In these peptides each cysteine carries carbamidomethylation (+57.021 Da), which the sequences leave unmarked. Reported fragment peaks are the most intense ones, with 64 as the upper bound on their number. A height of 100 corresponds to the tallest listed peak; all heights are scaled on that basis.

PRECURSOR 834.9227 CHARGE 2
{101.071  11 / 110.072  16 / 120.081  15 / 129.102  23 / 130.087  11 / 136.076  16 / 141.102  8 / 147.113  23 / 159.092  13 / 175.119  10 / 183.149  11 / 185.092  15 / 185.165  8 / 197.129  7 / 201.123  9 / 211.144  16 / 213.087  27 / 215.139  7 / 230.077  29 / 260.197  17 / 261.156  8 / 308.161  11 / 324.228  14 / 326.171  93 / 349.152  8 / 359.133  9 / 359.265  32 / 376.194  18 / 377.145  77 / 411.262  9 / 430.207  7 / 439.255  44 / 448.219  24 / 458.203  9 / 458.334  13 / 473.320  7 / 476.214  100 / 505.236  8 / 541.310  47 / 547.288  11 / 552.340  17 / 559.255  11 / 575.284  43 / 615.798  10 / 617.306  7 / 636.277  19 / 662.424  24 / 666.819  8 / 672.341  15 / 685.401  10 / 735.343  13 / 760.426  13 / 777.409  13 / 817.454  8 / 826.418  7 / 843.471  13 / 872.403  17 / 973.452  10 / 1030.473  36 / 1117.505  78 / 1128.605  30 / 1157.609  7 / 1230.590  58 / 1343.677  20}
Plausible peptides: {"DPLLLSGTHVMEGSGR": "secure, 99%"}
Mods: none
Chemical formula: C70H117N21O24S
Mass error: +0.4 ppm
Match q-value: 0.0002
Fragment matches: immonium H (110.072) | y1 (175.119) | int. PL-CO (183.149) | a2 (185.092) | int. LS (201.123) | int. PL (211.144) | b2 (213.087) | b3-H2O (308.161) | int. PLL (324.228) | b3 (326.171) | y4 (376.194) | a4 (411.262) | b4 (439.255) | y5 (505.236) | b5 (552.340) | y11++ (559.255) | y12++ (615.798) | y6 (636.277) | y13++ (672.341) | y7 (735.343) | y15++ (777.409) | y8 (872.403) | y9 (973.452) | y10 (1030.473) | y11 (1117.505) | y12 (1230.590) | y13 (1343.677)

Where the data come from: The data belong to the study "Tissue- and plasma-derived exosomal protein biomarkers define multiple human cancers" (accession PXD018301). The study covers Homo sapiens and Mus musculus. Sample conditions: strain: 4T1 (breast cancer cell line); material: exosomes from cell culture supernatant; extract: sequential ultracentrifugation, tryptic digest. Proteolytic enzyme: trypsin. Tandem mass spectra were obtained by HCD.